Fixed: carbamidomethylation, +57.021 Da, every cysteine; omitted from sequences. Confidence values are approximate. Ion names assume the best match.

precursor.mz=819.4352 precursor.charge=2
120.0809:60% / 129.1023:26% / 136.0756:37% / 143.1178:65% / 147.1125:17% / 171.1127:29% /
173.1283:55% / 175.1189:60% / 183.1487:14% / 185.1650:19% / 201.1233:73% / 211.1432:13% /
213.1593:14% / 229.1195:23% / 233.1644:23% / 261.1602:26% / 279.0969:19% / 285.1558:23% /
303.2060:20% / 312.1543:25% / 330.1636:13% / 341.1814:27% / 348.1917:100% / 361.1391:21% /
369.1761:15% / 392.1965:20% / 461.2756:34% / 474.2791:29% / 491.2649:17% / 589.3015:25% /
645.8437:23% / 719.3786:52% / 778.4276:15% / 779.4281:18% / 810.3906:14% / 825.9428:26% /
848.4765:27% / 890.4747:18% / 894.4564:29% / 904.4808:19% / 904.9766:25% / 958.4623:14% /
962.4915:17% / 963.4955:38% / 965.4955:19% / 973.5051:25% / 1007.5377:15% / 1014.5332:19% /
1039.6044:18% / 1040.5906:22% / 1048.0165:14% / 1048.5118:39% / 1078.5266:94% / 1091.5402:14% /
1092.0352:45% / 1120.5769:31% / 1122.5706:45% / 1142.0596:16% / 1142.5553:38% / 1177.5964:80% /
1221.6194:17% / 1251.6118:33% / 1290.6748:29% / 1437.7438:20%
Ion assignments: 175.12 is y1, 474.28 is y4, 848.48 is y7, 963.50 is y8, 1078.53 is y9, 1177.60 is y10, 589.30 is y10++, 1290.67 is y11, 645.84 is y11++, 1437.74 is y12, 719.38 is y12++, 201.12 is b2, 348.19 is b3, 461.28 is b4, 1221.62 is b11, 173.13 is a2, 143.12 is IG-CO internal, 171.11 is IG internal, 185.17 is LV-CO internal, 213.16 is LV internal, 233.16 is IF-CO internal, 261.16 is IF internal, 285.16 is IGN internal, 120.08 is immonium F
Putative peptide: SIFLVDDNFIGNKR (confidence 0.99)
Molecular formula: C74H116N20O22; Matched intensity: 53%; Bonds covered: 9 of 13; Stretches of unproven order: S1-I2, N8-I10, N12-K13

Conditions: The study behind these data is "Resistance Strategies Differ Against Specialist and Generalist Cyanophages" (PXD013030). Conditions of this sample: organism: Synechococcus; treatment: uninfected. Proteins were cut into peptides with trypsin. Instrument: Q Exactive, HCD.